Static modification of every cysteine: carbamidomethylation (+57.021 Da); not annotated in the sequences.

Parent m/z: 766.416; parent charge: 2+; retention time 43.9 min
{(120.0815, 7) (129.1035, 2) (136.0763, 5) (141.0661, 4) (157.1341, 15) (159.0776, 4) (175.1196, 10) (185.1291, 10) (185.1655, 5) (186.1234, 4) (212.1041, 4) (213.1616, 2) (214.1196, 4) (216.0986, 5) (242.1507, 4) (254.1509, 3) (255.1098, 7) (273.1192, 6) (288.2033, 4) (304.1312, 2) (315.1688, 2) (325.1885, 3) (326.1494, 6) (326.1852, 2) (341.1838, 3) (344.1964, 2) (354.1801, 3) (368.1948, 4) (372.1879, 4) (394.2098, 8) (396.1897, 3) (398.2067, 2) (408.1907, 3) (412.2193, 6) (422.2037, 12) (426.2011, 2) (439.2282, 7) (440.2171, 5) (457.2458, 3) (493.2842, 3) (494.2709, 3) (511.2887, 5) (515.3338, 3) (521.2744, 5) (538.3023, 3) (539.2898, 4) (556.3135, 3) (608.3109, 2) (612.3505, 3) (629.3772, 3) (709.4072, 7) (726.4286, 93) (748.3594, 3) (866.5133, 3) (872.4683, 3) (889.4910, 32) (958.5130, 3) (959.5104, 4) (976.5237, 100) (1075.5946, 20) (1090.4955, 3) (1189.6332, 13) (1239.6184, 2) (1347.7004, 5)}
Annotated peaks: 976.5237: y8; 726.4286: y6; 889.4910: y7; 1075.5946: y9; 157.1341: a2; 1189.6332: y10; 185.1291: b2; 175.1196: y1; 439.2282: b5-H2O; 709.4072: y6-NH3; 255.1098: internal-GTN-H2O; 326.1494: internal-PNN; 273.1192: internal-GTN; 1347.7004: y12; 216.0986: internal-TN; 136.0763: Imm-Y; 440.2171: b5-NH3; 242.1507: b3; 288.2033: y2; 159.0776: internal-GT; 214.1196: internal-NV; 539.2898: b6-NH3; 959.5104: y8-NH3; 186.1234: internal-NV-CO; 372.1879: internal-GTNV; 141.0661: internal-GT-H2O; 212.1041: internal-PN; 538.3023: y9²⁺; 515.3338: y4; 325.1885: b4-H2O; 629.3772: y5; 958.5130: y8-H2O; 556.3135: b6; 872.4683: y7-NH3; 457.2458: b5; 612.3505: y5-NH3; 315.1688: internal-TNV
Ranking: {"ALGTNVSYPNNLLR": "very high, 99%"}
Elemental formula: C67H110N20O21; Bond coverage: 11 of 13; Stretches of unproven order: A1-L2, N11-L12

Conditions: Organism: Homo sapiens. MS2 fragmentation method: HCD.